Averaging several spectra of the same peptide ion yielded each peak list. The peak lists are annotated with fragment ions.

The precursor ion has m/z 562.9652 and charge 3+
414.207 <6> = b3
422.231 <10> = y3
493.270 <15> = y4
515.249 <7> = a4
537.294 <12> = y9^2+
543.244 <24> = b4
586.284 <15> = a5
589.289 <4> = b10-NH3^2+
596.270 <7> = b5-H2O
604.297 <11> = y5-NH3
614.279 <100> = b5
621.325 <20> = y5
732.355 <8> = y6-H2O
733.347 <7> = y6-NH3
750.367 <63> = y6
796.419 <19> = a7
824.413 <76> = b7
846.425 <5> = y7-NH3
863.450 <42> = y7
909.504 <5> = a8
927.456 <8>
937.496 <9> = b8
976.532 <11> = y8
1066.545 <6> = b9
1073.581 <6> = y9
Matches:
  RQEEAPLIEQAFQK (99%)
Modified residues: none
Intensity explained: 98%
Cleavages seen: 9 of 13
Organism: Zea mays
Residues the ladder does not order: R1-E3, F12-K14

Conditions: This sample is of Zea mays origin. Fragmented using CID.